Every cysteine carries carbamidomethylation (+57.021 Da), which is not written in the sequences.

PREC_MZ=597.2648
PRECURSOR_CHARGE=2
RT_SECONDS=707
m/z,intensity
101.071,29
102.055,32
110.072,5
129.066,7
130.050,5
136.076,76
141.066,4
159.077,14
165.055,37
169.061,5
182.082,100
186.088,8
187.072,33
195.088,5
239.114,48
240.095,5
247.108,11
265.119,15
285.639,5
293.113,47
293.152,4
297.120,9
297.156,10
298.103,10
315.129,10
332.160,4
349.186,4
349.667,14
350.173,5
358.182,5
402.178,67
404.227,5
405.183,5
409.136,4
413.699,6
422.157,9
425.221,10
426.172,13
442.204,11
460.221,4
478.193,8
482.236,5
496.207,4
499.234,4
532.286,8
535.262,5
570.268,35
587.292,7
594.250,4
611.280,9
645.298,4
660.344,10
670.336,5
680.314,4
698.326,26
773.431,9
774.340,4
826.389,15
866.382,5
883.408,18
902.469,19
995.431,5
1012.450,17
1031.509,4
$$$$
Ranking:
  THYPAQQGEY (near certain, 99%)
Mods: none; Chemical formula: C53H72N14O18; Calculated mass: 1192.5149 Da; Error: +0.1 ppm; Matched intensity: 76%; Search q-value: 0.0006; Protein: BAG family molecular chaperone regulator 3 (BAG3, O95817); Position in protein: 231-240; Neutral mass: 1192.515 Da; Residues whose order the peaks leave open: T1-H2
Assigned peaks: Q immonium at 101.071, E immonium at 102.055, H immonium at 110.072, Y immonium at 136.076, int GE-CO at 159.077, int GE-H2O at 169.061, y1 at 182.082, int QG at 186.088, int GE at 187.072, b2 at 239.114, b5++ at 285.639, y2-H2O at 293.113, int QGE-H2O at 297.120, int PAQ at 297.156, int QGE at 315.129, int YPA at 332.160, b6++ at 349.667, b3 at 402.178, b7-NH3++ at 405.183, b7++ at 413.699, b8++ at 442.204, int YPAQ at 460.221, y4-H2O at 478.193, int PAQQG at 482.236, y4 at 496.207, b4 at 499.234, b5 at 570.268, int PAQQGE at 611.280, a6 at 670.336, b6-H2O at 680.314, b6 at 698.326, y7-H2O at 774.340, b7 at 826.389, b8-NH3 at 866.382, b8 at 883.408, b9-NH3 at 995.431, b9 at 1012.450

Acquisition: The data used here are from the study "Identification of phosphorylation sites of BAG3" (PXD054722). Taxonomy: Homo sapiens. The digestion used trypsin. Which instrument and fragmentation? Q Exactive and HCD.